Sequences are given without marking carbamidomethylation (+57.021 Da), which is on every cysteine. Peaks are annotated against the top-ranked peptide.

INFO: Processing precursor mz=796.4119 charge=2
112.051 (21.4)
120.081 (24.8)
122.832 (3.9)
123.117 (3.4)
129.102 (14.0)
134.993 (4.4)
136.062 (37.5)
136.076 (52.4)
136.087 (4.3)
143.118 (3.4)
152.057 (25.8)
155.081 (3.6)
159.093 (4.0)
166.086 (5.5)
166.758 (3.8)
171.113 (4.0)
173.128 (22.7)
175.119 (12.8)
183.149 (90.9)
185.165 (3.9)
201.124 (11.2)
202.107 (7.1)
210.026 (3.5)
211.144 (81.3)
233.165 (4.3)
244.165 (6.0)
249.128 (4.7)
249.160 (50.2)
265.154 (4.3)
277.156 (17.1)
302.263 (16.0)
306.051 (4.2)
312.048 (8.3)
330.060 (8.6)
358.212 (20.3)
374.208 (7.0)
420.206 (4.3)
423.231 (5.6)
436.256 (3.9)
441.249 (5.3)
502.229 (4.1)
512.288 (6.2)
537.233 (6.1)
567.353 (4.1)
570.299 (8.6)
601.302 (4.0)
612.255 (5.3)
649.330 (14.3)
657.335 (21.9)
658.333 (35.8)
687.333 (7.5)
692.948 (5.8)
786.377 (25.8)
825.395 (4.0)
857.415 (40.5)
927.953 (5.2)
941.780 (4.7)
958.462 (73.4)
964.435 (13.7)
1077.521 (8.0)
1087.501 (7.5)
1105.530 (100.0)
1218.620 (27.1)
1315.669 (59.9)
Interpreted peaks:
| m/z | ion |
|---|---|
| 175.119 | y1 |
| 423.231 | y3 |
| 570.299 | y4 |
| 657.335 | y5 |
| 786.377 | y6 |
| 857.415 | y7 |
| 958.462 | y8 |
| 1105.530 | y9 |
| 1218.620 | y10 |
| 1315.669 | y11 |
| 658.333 | y11^2 |
| 277.156 | b2 |
| 374.208 | b3 |
| 420.206 | y7-H2O^2 |
| 601.302 | y10-NH3^2 |
| 649.330 | y11-H2O^2 |
| 249.160 | a2 |
| 183.149 | internal LP-CO |
| 211.144 | internal LP |
| 358.212 | internal PLF |
| 120.081 | immonium F |
| 136.076 | immonium Y |
Rank 1: YLPLFTAESFFTR (almost certain)
PTMs: none
Elemental formula: C78H110N16O20
Mass error: +0.6 ppm
Protein match: Cyclic nucleotide-binding protein (Esi_0075_0018, D7G6H5)
Species: Ectocarpus siliculosus
Observed mass: 1590.809 Da

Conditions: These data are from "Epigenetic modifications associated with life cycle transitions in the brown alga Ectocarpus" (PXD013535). The specimen is from Ectocarpus siliculosus. Sample conditions: strain: Ec32; material: histones from isolated nuclei; extract: acid-extracted histones, SDS-PAGE gel band, protease digest. The protease here was trypsin. Measured on Q Exactive HF-X (HCD).